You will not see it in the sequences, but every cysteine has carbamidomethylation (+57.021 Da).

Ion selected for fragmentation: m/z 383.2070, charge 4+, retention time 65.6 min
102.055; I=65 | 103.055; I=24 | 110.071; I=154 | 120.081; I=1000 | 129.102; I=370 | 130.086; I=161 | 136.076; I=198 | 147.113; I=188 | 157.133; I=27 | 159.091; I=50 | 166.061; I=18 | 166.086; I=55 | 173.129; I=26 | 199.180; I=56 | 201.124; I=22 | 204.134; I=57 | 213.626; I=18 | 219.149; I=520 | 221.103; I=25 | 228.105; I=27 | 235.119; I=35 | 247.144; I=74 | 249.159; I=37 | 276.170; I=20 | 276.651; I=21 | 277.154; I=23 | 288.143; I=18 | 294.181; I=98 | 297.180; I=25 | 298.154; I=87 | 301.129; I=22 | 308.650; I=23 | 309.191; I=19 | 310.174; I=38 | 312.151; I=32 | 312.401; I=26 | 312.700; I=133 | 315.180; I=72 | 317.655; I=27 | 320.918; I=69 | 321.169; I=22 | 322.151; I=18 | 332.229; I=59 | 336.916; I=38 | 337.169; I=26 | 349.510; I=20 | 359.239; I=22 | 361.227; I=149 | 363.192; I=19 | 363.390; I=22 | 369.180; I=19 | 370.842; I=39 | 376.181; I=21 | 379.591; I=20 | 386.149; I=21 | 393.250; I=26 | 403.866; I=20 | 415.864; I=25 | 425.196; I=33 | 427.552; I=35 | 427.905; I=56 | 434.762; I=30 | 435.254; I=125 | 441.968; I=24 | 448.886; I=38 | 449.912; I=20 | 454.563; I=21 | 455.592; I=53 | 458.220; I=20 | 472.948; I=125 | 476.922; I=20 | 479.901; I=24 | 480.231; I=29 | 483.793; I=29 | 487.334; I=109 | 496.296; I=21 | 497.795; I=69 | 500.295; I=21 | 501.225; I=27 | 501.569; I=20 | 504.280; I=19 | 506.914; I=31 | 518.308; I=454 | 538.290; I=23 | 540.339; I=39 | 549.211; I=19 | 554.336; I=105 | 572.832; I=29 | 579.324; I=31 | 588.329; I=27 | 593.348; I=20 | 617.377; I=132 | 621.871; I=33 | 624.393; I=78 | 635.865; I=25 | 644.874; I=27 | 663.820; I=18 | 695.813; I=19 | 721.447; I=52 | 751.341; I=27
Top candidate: TM[Oxidation]HYIFPHARIK
Reliability: 99%
Formula: C71H108N20O16S
Theoretical neutral mass: 1528.7973 Da
Share of listed intensity explained: 41%
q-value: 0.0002
Observed mass: 1528.799 Da
Assignments: 120.081 [imm(F)], 129.102 [y1-H2O], 136.076 [imm(Y)], 147.113 [y1], 130.086 [y1-NH3], 110.071 [imm(H)], 361.227 [y6 2+], 312.700 [y5 2+], 487.334 [y4], 624.393 [y5], 721.447 [y6], 434.762 [y7 2+], 572.832 [y9 2+], 386.149 [b3], 476.922 [y11 3+], 549.211 [b4], 322.151 [b3-CH4SO]

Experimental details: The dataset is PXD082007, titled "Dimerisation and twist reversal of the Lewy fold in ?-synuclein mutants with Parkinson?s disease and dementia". Sample species: Homo sapiens. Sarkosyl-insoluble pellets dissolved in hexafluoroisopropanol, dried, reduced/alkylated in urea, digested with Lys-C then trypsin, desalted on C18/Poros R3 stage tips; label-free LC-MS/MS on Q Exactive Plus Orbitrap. Recorded for this sample: material: brain; extract: sarkosyl-insoluble fraction; method: label-free LC-MS/MS, Q Exactive Plus. Digestion of the proteins employed trypsin. Fragmentation = HCD.